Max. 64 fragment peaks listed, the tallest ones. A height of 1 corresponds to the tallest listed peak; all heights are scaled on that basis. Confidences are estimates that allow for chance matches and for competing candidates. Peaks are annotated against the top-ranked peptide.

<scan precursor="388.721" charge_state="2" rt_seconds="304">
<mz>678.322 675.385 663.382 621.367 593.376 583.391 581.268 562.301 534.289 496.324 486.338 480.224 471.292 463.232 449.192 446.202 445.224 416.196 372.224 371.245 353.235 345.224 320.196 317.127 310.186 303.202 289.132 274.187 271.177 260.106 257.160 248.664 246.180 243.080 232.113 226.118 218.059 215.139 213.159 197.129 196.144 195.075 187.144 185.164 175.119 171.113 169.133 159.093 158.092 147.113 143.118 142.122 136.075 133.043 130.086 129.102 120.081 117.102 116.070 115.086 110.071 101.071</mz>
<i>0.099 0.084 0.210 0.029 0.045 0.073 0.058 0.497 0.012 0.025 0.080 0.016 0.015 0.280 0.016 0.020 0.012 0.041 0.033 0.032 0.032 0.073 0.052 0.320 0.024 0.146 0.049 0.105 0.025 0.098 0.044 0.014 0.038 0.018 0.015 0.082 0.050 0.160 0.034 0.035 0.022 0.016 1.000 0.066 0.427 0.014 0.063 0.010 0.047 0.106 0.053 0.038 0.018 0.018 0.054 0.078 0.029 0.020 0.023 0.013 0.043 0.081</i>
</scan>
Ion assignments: [(147.113, "y1"), (246.180, "y2"), (303.202, "y3"), (463.232, "y4"), (562.301, "y5"), (675.385, "y6"), (215.139, "b2"), (129.102, "y1-H2O"), (130.086, "y1-NH3"), (445.224, "y4-H2O"), (446.202, "y4-NH3"), (197.129, "b2-H2O"), (187.144, "a2"), (185.164, "int. LV-CO"), (213.159, "int. LV"), (218.059, "int. C[Carbamidomethyl]G"), (232.113, "int. VC[Carbamidomethyl]-CO"), (260.106, "int. VC[Carbamidomethyl]"), (317.127, "int. VC[Carbamidomethyl]G"), (416.196, "int. VC[Carbamidomethyl]GV"), (133.043, "imm C(cam)")]
Potential peptides:
  TLVC[Carbamidomethyl]GVK | 0.99
Elemental formula: C33H61N9O10S
Neutral mass: 775.427 Da
Order not fixed by the main ion series: none

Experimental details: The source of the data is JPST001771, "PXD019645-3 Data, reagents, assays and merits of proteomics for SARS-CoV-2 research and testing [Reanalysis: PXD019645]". Sample details: material: cells. Cleaved with trypsin. Data were collected on Orbitrap Fusion Lumos.